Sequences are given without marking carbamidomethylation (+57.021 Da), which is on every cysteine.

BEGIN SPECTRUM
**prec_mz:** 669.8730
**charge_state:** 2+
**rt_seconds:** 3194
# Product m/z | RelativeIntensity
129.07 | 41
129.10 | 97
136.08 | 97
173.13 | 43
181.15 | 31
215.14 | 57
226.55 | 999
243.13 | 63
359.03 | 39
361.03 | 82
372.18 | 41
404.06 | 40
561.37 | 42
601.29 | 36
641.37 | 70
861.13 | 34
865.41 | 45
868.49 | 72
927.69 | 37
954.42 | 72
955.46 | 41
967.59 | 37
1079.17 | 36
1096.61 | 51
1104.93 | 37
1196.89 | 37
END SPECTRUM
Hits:
* IEEVNLQGPALR (confidence 90%)
Mods: none | Chemical formula: C58H99N17O19 | Calculated monoisotopic mass: 1337.7303 Da | Explained intensity: 16% | Bond coverage: 4 of 11 | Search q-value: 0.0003 | Stretches of unproven order: I1-E2, N5-L6, Q7-R12
Ions assigned:
- 215.14: a2
- 243.13: b2
- 372.18: b3
- 641.37: y6
- 868.49: y8
- 1096.61: y10

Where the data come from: The material is from Fomitopsis pinicola. Enzymatic digestion was performed using trypsin. Spectrometer: Orbitrap Exploris 480.